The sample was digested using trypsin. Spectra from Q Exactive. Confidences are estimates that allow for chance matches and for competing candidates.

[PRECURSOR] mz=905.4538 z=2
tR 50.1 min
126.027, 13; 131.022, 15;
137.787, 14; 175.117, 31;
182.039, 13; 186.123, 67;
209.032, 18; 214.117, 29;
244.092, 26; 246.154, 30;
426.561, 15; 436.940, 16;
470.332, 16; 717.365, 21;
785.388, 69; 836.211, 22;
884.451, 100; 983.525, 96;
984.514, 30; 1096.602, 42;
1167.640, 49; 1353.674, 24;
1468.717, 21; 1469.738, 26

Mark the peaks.
y1+ (175.117); a2+ (186.123); b2+ (214.117); int(QD) (244.092); y2+ (246.154); y7+ (785.388); y8+ (884.451); y9+ (983.525); y10+ (1096.602); y11+ (1167.640); y14+ (1468.717)

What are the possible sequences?
NVQDGEAIVVAQNPEAR (almost certain, 99%)

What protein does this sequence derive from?
Bifunctional IPC transferase and DIPP synthase (NITMOv2_0605, A0A0K2G7U2), residues 137 to 153.

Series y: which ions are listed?
y1, y2, y7, y8, y9, y10, y11 and y14.

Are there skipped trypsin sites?
No, none.

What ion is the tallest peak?
That's y8+ at m/z 884.451, in other words the last 8 residues (VAQNPEAR), charge 1+.